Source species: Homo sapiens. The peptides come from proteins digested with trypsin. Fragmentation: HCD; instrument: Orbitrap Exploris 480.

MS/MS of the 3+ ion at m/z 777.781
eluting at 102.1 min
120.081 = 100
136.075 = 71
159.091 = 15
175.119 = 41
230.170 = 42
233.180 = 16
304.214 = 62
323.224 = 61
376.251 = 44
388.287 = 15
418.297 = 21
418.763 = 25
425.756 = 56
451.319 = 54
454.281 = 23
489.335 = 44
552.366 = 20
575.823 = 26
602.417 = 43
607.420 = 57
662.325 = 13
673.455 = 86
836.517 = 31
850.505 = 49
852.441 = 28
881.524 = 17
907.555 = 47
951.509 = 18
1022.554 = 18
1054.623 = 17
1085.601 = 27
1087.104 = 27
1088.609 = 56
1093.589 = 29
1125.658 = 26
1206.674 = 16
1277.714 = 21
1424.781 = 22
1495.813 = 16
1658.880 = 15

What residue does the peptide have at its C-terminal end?
Arginine, symbol R.

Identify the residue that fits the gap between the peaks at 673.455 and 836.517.
The observed gap, 163.062, agrees with the residue mass of tyrosine (Y), 163.063.

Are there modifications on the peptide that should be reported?
Yes, namely a TMTpro tag on the N-terminus, deamidation on N12 and a TMTpro tag on K15.

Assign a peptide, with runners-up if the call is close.
(tmtpro)-ALLAYAFALAGN(deam)QDK(tmtpro)R (98%)

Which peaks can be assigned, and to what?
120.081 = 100 imm(F)
136.075 = 71 imm(Y)
159.091 = 15 ?
175.119 = 41 y1
230.170 = 42 ?
233.180 = 16 ?
304.214 = 62 y2(2+)
323.224 = 61 ?
376.251 = 44 b1
388.287 = 15 ?
418.297 = 21 ?
418.763 = 25 ?
425.756 = 56 y4(2+)
451.319 = 54 ?
454.281 = 23 ?
489.335 = 44 b2
552.366 = 20 ?
575.823 = 26 ?
602.417 = 43 b3
607.420 = 57 y2
662.325 = 13 ?
673.455 = 86 b4
836.517 = 31 b5
850.505 = 49 y4
852.441 = 28 ?
881.524 = 17 ?
907.555 = 47 b6
951.509 = 18 ?
1022.554 = 18 y6
1054.623 = 17 b7
1085.601 = 27 ?
1087.104 = 27 ?
1088.609 = 56 ?
1093.589 = 29 y7
1125.658 = 26 b8
1206.674 = 16 y8
1277.714 = 21 y9
1424.781 = 22 y10
1495.813 = 16 y11
1658.880 = 15 y12

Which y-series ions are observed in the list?
y1, y2, y4, y6, y7, y8, y9, y10, y11 and y12.

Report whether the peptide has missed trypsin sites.
The count is 1, after K15.